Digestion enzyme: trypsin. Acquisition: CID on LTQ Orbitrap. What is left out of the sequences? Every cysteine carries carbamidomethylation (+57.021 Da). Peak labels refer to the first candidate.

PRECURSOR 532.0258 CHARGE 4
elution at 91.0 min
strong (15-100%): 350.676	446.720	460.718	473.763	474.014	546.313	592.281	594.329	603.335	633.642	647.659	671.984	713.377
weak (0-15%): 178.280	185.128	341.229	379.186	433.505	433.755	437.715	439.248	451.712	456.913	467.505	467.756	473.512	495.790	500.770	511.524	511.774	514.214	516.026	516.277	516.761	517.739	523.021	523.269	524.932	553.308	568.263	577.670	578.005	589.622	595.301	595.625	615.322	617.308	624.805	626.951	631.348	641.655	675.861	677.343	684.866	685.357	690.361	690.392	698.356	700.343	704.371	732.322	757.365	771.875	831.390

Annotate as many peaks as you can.
439.248 [y7++]; 495.790 [y8++ +L]; 546.313 [y9++ +T]; 603.335 [y10++ +N]; 684.866 [y11++ +Y]; 456.913 [y11+++]; 713.377 [y12++ +G]; 524.932 [y13+++ +M[Oxidation]]; 595.625 [y15+++ +PD]; 647.659 [y16+++ +R]; 685.357 [y17+++ +L]; 185.128 [b2 +AL]; 341.229 [b3 +R]; 553.308 [b5 +PD]; 700.343 [b6 +M[Oxidation]]; 350.676 [b6++]; 757.365 [b7 +G]; 379.186 [b7++]; 460.718 [b8++ +Y]; 517.739 [b9++ +N]; 568.263 [b10++ +T]; 624.805 [b11++ +L]; 594.329 [y10-H2O++]; 675.861 [y11-H2O++]; 704.371 [y12-H2O++]; 451.712 [b8-H2O++]; 516.026 [prec-CH4SO++++]; 516.277 [prec-CH4SO++++ isotope]

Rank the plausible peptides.
ALRPDM[Oxidation]GYNTLANFRIEK - 0.99